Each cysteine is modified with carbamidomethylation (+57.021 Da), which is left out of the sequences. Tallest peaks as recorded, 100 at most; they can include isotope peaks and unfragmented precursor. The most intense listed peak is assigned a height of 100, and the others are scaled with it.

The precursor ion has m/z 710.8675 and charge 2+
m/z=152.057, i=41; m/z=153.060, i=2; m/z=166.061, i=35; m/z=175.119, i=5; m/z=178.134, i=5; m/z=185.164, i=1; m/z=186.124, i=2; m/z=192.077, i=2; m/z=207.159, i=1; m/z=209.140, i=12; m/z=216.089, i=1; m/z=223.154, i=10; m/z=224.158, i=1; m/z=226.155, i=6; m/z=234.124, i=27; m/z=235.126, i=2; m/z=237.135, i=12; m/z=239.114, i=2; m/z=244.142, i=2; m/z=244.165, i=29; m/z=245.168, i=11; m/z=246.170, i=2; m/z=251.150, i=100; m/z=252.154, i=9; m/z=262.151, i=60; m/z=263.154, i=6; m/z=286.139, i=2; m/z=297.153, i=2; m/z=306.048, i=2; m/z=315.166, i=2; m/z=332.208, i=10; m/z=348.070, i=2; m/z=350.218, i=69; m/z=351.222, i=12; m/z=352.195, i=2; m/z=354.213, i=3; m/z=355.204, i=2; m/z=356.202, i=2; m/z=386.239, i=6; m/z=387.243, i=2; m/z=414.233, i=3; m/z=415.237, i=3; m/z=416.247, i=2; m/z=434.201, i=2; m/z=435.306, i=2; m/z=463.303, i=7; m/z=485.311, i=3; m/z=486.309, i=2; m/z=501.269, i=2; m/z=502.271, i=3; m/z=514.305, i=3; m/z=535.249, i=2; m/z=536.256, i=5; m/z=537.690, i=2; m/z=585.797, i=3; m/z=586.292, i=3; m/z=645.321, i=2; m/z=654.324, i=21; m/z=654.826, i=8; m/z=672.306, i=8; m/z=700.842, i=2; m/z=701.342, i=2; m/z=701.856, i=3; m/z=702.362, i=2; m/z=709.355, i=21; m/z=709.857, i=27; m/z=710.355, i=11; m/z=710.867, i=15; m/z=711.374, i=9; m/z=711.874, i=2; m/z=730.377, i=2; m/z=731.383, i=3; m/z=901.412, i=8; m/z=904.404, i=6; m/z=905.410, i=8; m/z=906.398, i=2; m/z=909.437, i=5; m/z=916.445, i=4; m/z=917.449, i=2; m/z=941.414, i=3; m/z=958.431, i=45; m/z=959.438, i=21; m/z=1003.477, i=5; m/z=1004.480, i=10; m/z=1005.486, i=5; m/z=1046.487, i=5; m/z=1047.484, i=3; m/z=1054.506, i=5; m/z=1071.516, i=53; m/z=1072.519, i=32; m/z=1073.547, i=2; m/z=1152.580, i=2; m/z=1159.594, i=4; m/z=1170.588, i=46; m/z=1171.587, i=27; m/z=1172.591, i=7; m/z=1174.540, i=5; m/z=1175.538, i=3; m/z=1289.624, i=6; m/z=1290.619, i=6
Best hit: IHVIGTQHTGDSR
Probability correct: 0.99
Formula: C59H97N21O20 | Precursor error: -1.0 ppm | Bond coverage: 10 of 12 | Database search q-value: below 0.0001 | From protein: GumN family protein (SPO3145, Q5LNQ8) | Protein positions: 73-85 | Precursor neutral mass: 1419.720 Da
Peak assignments: y1 (175.119); HV-CO internal (209.140); a2 (223.154); a2 isotope (224.158); HV internal (237.135); HT internal (239.114); y2-H2O (244.142); b2 (251.150); b2 isotope (252.154); y2 (262.151); y2 isotope (263.154); b3-H2O (332.208); b3 (350.218); b3 isotope (351.222); y4 (434.201); a4 (435.306); b4 (463.303); y5 (535.249); y11++ (585.797); y12-H2O++ (645.321); y12++ (654.324); y12++ isotope (654.826); y6 (672.306); precursor-H2O++ (701.856); precursor-H2O++ isotope (702.362); precursor++ (710.867); precursor++ isotope (711.374); precursor++ 2nd isotope (711.874); y8 (901.412); y9-NH3 (941.414); y9 (958.431); y9 isotope (959.438); y10 (1071.516); y10 isotope (1072.519); y11-H2O (1152.580); b11 (1159.594); y11 (1170.588); y11 isotope (1171.587); y11 2nd isotope (1172.591); y12-H2O (1289.624); y12-H2O isotope (1290.619)

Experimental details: The study's record names Alteromonas macleodii and Ruegeria pomeroyi DSS-3. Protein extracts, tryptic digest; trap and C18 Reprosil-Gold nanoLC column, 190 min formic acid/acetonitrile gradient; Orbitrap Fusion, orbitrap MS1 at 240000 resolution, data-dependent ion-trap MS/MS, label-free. The proteins underwent trypsin digestion. Recorded on Orbitrap Fusion.